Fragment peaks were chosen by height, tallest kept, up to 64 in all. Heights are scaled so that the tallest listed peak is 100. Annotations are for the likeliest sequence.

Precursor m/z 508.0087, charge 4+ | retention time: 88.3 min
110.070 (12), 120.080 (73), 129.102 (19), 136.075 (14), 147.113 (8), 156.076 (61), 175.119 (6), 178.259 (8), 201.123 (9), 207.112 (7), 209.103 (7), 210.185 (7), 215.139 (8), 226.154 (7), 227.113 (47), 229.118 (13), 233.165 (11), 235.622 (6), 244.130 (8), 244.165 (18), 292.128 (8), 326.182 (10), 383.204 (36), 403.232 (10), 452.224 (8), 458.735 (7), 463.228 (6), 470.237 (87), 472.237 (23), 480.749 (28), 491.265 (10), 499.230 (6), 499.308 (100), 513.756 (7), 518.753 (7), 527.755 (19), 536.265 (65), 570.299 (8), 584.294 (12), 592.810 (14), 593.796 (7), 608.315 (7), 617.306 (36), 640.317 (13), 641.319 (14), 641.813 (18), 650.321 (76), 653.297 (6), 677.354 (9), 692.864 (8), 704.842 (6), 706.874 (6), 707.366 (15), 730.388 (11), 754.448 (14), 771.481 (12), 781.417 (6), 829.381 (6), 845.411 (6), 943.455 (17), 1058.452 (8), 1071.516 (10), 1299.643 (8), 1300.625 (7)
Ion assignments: y_1 (156.076), y_2 (227.113), y_3 (326.182), y_4 (383.204), y_5 (470.237), y_5^2 (235.622), y_6 (617.306), y_7 (730.388), y_8 (845.411), b_5 (608.315), b_8 (943.455), b_8^2 (472.237), b_9 (1071.516), b_9^2 (536.265), b_10^2 (592.810), b_11 (1299.643), b_11^2 (650.321), b_12^2 (706.874), y_2-H2O (209.103), y_5-H2O (452.224), b_8-H2O^2 (463.228), b_9-NH3^2 (527.755), b_10-NH3^2 (584.294), b_11-H2O^2 (641.319), b_11-NH3^2 (641.813), int LD-CO (201.123), int LD (229.118), int KD (244.130), int YQ (292.128), imm. H (110.070), imm. F (120.080), imm. Y (136.075)
Proposed peptide: LKDNHATYQLDLFSGVAH
Match probability: 98%
Runners-up: nothing close
Calculated mass: 2028.0065 Da
Mass error: -0.4 ppm
Share of listed intensity explained: 65%
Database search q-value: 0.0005
Neutral mass: 2028.006 Da

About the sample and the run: Experimental condition: organism: Saccharomyces cerevisiae. The peptides come from proteins digested with trypsin. Fragmentation by HCD.